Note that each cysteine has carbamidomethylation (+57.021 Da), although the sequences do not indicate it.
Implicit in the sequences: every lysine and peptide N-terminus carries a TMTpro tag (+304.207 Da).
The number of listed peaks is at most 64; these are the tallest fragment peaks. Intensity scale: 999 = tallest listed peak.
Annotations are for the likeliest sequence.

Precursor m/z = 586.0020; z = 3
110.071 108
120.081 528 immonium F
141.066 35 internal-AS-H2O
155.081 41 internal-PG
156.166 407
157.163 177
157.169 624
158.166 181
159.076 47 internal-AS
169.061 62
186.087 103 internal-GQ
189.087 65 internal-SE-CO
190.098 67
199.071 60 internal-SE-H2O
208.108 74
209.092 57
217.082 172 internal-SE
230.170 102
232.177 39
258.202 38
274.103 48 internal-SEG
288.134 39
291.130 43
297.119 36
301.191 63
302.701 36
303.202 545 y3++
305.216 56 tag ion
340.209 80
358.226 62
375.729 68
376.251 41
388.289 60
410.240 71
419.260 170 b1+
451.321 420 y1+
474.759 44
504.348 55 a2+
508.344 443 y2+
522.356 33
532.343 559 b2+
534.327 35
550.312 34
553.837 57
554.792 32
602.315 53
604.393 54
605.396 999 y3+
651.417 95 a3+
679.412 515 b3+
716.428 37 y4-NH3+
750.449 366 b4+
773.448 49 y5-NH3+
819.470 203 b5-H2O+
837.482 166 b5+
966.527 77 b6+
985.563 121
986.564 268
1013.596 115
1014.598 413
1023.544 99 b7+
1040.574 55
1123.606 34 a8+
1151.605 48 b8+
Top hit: NLFASEGQPGK
P(correct): 99%
Mods: only the fixed ones; Monoisotopic mass: 1754.9812 Da; Intensity explained: 61%; Backbone bonds with an ion: 10 of 10; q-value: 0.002; Neutral mass: 1754.984 Da; Order not shown by the fragments: none

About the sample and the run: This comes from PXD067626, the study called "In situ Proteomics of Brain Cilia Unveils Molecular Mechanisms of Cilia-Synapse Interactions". In terms of species, the sample is from Mus musculus. Conditions of this sample: extract: streptavidin-enriched biotinylated proteins; fraction: fraction 6. Peptides were generated by digestion with trypsin. How were the ions fragmented? By HCD.